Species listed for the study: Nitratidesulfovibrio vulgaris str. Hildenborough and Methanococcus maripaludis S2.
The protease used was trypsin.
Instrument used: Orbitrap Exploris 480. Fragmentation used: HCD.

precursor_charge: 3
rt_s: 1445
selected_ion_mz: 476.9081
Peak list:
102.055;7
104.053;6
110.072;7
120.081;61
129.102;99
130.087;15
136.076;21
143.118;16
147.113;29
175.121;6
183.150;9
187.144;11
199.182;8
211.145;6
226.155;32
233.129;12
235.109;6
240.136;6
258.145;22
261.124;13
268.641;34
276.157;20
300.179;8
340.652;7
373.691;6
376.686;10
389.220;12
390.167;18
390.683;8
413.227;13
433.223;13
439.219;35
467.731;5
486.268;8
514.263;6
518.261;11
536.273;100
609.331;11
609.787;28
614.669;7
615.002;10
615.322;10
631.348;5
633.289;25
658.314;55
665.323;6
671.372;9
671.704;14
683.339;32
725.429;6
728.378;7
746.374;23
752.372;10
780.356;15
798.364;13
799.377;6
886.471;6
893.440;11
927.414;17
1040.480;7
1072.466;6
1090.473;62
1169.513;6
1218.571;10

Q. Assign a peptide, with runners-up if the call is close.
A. LPKYEDFPYEK (high)

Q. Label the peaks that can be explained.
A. imm. E = 102.055, imm. F = 120.081, y1-H2O = 129.102, y1-NH3 = 130.087, imm. Y = 136.076, y1 = 147.113, a2 = 183.150, b2 = 211.145, internal PK = 226.155, internal PY-CO = 233.129, y2-H2O = 258.145, internal PY = 261.124, y4 2+ = 268.641, y2 = 276.157, b6 2+ = 373.691, internal PKY = 389.220, internal PYE = 390.167, y6-H2O 2+ = 390.683, y3 = 439.219, y4-H2O = 518.261, y4 = 536.273, y9 2+ = 609.787, b5 = 631.348, b10-NH3 2+ = 633.289, y10 2+ = 658.314, y5-H2O = 665.323, y5 = 683.339, b6 = 746.374, y6-H2O = 780.356, y6 = 798.364, b7 = 893.440, y7 = 927.414, y8-H2O = 1072.466, y8 = 1090.473, y9 = 1218.571